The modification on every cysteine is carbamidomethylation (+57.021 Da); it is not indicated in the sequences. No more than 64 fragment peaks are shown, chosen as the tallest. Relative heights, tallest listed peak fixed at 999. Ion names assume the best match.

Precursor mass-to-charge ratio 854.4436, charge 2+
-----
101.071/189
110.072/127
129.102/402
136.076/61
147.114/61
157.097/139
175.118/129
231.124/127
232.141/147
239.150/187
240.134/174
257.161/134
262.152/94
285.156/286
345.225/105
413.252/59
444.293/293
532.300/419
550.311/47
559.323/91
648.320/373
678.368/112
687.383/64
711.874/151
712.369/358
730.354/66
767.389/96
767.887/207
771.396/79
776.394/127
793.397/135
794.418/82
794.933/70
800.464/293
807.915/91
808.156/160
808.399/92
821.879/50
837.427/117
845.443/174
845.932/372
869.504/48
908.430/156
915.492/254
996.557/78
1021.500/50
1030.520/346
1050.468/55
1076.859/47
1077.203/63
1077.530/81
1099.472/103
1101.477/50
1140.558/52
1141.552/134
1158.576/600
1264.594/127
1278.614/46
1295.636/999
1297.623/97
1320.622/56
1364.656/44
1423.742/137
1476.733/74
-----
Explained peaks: 175.118 is y_1 +R, 232.141 is y_2 +G, 345.225 is y_3 +I, 444.293 is y_4 +V, 559.323 is y_5 +D, 687.383 is y_6 +Q, 800.464 is y_7 +L, 915.492 is y_8 +D, 1030.520 is y_9 +D, 1158.576 is y_10 +Q, 1295.636 is y_11 +H, 648.320 is y_11^2+, 1423.742 is y_12 +K, 712.369 is y_12^2+, 776.394 is y_13^2+ +Q, 157.097 is b_2 +GV, 285.156 is b_3 +Q, 413.252 is b_4 +K, 550.311 is b_5 +H, 678.368 is b_6 +Q, 793.397 is b_7 +D, 908.430 is b_8 +D, 1021.500 is b_9 +L, 1264.594 is b_11 +QD, 1476.733 is b_13 +VI, 767.389 is b_14^2+ +G, 1140.558 is y_10-18, 1141.552 is y_10-17, 1278.614 is y_11-17, 767.887 is y_13-17^2+, 532.300 is b_5-18, 129.102 is a_2, 257.161 is a_3, 845.443 is precursor-18^2+, 845.932 is precursor-17^2+, 101.071 is immonium Q, 110.072 is immonium H
Best candidate: GVQKHQDDLQDVIGR
Est. probability: 99%
Modifications: none
Elemental formula: C71H118N24O25
Theoretical neutral mass: 1706.8700 Da
Matched intensity: 77%
Bond coverage: 13 of 14
From protein: Deoxyribonuclease TATDN1 (TATDN1, Q6P1N9)
Observed mass: 1706.873 Da

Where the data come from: The specimen is from Homo sapiens. Recorded for this sample: strain: HCC1937; material: cells; extract: HLA class I bound peptides (immunoprecipitation); method: Q Exactive. Fragmentation used: HCD.